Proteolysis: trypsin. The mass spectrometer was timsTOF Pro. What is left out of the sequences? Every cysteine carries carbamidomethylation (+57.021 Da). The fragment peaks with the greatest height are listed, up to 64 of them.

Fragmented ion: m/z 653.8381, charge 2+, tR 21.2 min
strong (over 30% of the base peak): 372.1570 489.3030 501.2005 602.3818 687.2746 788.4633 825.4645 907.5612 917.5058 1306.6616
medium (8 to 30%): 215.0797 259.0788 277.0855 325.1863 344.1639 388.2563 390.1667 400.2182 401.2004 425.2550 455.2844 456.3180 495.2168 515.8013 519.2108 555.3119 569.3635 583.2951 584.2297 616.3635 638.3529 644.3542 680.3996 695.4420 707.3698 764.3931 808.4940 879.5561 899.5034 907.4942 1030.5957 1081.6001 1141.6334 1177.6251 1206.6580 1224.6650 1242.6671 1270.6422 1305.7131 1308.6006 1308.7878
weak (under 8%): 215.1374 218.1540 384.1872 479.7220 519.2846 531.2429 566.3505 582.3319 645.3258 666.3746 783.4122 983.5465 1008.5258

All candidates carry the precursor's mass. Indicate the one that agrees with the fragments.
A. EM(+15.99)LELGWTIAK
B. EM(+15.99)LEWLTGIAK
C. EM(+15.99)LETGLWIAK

Selected: B, EM(+15.99)LEWLTGIAK. Matched b and y ions by option: 9 for A, 12 for B and 9 for C.

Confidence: high
Fragment matches: 218.1540 = y2 | 388.2563 = y4 | 489.3030 = y5 | 602.3818 = y6 | 788.4633 = y7 | 917.5058 = y8 | 1030.5957 = y9 | 515.8013 = y9²⁺ | 1177.6251 = y10 | 277.0855 = b2 | 390.1667 = b3 | 519.2108 = b4 | 899.5034 = y8-H2O | 259.0788 = b2-H2O | 372.1570 = b3-H2O | 501.2005 = b4-H2O | 687.2746 = b5-H2O | 645.3258 = parent-NH3²⁺ | 1306.6616 = parent | 215.1374 = int. LT